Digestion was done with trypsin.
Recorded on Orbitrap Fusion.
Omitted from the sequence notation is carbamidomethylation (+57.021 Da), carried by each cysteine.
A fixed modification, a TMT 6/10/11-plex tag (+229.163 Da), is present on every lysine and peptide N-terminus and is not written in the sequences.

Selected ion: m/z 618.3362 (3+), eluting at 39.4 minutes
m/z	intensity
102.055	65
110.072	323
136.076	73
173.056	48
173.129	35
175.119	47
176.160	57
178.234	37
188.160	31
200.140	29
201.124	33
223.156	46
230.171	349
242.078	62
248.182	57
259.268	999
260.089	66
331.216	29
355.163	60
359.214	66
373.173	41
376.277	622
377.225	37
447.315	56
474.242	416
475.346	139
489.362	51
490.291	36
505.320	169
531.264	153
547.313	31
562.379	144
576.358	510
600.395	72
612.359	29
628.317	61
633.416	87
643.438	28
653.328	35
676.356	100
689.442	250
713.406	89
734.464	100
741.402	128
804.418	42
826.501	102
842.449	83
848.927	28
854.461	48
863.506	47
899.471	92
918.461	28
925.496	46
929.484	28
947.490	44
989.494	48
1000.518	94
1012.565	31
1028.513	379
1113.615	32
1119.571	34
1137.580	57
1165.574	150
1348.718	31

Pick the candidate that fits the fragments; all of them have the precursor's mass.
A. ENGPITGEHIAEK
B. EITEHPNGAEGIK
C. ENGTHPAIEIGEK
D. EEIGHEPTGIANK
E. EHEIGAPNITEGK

A = ENGPITGEHIAEK. Matched b and y ions by option: 9 for A, 3 for B, 4 for C, 2 for D and 2 for E.

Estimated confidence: fairly confident
Peak annotations:
376.277,y1+
505.320,y2+
576.358,y3+
689.442,y4+
826.501,y5+
1012.565,y7+
1113.615,y8+
359.214,b1+
1348.718,b11+
331.216,a1+
102.055,imm. E
110.072,imm. H
230.171,whole tag